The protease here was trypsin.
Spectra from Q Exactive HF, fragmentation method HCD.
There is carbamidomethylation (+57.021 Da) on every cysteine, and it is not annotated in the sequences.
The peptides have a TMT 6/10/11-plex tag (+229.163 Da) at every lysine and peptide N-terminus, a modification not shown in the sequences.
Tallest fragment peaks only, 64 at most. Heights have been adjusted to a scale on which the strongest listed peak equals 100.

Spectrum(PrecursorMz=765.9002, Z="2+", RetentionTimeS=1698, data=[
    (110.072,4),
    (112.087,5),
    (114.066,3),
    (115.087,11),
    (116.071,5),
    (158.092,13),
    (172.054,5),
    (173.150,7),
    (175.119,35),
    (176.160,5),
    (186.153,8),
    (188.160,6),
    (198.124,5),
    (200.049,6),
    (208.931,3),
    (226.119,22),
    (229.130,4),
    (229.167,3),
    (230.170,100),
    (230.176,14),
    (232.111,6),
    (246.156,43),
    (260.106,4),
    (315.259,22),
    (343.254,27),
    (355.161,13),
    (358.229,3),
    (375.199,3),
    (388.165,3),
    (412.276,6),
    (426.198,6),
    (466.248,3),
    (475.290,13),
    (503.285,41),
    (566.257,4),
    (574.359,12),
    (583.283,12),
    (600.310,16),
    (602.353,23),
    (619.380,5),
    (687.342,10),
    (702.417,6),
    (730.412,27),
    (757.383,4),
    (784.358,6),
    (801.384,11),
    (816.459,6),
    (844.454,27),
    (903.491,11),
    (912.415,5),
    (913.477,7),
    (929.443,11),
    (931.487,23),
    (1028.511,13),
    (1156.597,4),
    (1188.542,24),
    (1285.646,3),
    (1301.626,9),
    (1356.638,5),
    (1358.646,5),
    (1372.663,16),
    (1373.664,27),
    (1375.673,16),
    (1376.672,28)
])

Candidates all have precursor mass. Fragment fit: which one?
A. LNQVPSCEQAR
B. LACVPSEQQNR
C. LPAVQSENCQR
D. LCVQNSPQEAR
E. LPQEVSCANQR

Answer: D

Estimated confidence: secure
Matched peaks:
112.09: R-NH3 immonium
158.09: y1-NH3
175.12: y1
198.12: int. PQ-CO
226.12: int. PQ
229.13: y2-NH3
230.17: whole tag
232.11: int. CV-CO
246.16: y2
260.11: int. CV
315.26: a1
343.25: b1
355.16: int. PQE
375.20: y3
388.17: int. CVQ
426.20: int. PQEA
475.29: a2
503.29: b2
574.36: a3
583.28: y5-NH3
600.31: y5
602.35: b3
687.34: y6
702.42: a4
730.41: b4
757.38: precursor-NH3²⁺
784.36: y7-NH3
801.38: y7
816.46: a5
844.45: b5
903.49: a6
912.42: y8-NH3
913.48: b6-H2O
929.44: y8
931.49: b6
1028.51: y9
1156.60: b8
1188.54: y10
1285.65: b9